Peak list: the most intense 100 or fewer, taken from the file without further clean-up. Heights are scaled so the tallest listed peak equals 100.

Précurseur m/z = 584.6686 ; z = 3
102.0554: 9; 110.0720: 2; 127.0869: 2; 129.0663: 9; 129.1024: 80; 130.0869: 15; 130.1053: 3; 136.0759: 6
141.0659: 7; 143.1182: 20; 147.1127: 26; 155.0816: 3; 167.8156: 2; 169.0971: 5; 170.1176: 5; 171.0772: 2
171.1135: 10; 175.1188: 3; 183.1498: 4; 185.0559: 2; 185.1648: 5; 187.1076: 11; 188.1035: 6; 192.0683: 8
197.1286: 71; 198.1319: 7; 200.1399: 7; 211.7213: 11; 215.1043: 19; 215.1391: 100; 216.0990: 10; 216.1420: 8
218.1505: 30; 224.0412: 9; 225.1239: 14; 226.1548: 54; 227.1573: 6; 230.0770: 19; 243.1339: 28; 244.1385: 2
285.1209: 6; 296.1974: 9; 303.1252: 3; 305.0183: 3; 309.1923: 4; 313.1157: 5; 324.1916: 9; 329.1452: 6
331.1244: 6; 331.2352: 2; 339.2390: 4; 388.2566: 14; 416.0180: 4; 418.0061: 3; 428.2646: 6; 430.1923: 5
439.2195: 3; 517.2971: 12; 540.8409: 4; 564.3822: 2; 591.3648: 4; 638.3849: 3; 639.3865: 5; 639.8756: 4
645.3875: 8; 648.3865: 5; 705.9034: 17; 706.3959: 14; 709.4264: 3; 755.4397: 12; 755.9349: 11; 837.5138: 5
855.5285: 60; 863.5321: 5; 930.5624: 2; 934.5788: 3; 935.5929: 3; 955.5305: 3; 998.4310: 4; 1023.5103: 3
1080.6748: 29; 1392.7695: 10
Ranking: {"ELVDNTPKPLKEGIAK": 0.99}
PTMs: none | Molecular formula: C78H134N20O25 | Theoretical neutral mass: 1750.9829 Da | Precursor error: +0.6 ppm | Protein match: Large ribosomal subunit protein bL12 (rplL, P02394) | Protein's organism: Bacillus subtilis | Precursor neutral mass: 1750.984 Da | Order not fixed by the main ion series: E1-L2, P7-K8, P9-L10
Fragment assignments: 102.0554 is a1, 129.1024 is y1-H2O, 130.0869 is y1-NH3, 130.1053 is y1-H2O isotope, 143.1182 is internal GI-CO, 147.1127 is y1, 171.1135 is internal GI, 187.1076 is internal VD-CO, 188.1035 is internal NT-CO, 200.1399 is y2-H2O, 215.1043 is internal VD, 215.1391 is a2, 216.0990 is internal NT, 216.1420 is a2 isotope, 218.1505 is y2, 225.1239 is b2-H2O, 226.1548 is internal PK, 227.1573 is internal PK isotope, 230.0770 is internal DN, 243.1339 is b2, 244.1385 is b2 isotope, 313.1157 is internal DNT-H2O, 324.1916 is b3-H2O, 329.1452 is internal VDN, 331.1244 is internal DNT, 331.2352 is y3, 339.2390 is internal KPL, 388.2566 is y4, 428.2646 is y8^2, 430.1923 is internal VDNT, 439.2195 is b4-H2O, 517.2971 is y5, 540.8409 is y10^2, 564.3822 is internal PKPLK, 591.3648 is y11^2, 638.3849 is internal PLKEGI, 639.3865 is y12-H2O^2, 639.8756 is y12-NH3^2, 645.3875 is y6, 648.3865 is y12^2, 705.9034 is y13^2, 755.4397 is y14^2, 755.9349 is y14^2 isotope, 837.5138 is y8-H2O, 855.5285 is y8, 1080.6748 is y10

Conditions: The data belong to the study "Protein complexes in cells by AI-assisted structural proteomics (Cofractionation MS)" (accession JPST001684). Taxon: Bacillus subtilis subsp. subtilis str. 168. The sample: strain: 168. Proteins were subjected to digestion with trypsin. The mass spectrometer used for acquisition was Q Exactive.